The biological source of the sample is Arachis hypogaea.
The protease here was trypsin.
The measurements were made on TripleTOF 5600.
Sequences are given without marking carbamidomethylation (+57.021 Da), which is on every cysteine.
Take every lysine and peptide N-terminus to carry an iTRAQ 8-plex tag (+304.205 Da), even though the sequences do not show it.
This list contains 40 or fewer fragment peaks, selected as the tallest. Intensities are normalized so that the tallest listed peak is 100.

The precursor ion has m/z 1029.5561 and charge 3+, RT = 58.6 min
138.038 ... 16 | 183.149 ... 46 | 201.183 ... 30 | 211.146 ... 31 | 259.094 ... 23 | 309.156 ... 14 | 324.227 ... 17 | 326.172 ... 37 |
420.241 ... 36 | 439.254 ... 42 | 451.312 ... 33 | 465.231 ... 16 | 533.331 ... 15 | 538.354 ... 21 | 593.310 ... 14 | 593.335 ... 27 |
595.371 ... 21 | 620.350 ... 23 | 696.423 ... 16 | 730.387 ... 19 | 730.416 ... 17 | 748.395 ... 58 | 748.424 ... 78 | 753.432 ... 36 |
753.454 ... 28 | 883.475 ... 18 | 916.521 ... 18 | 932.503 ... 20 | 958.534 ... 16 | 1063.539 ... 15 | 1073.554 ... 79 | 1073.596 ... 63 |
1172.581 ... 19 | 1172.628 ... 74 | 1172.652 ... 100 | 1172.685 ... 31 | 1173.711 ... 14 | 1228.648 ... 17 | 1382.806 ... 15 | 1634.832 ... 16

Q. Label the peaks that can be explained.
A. 451.312 [y1] | 538.354 [y2] | 595.371 [y3] | 696.423 [y4] | 753.432 [y5] | 916.521 [y6] | 1063.539 [y7] | 420.241 [b1] | 533.331 [b2] | 620.350 [b3] | 748.424 [b4] | 958.534 [b6] | 1073.596 [b7] | 1172.652 [b8] | 1382.806 [b10] | 730.387 [y12-NH3^2+] | 730.416 [b4-H2O] | 183.149 [int(PI-CO)] | 211.146 [int(PI)] | 324.227 [int(PLL)] | 326.172 [int(PID)] | 439.254 [int(PLLD)]

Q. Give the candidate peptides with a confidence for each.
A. DLSQPIDVPLLDATVAAFYGTGSK - 99%

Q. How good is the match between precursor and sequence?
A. We calculate m/z 1029.5672, so the error is -10.8 ppm.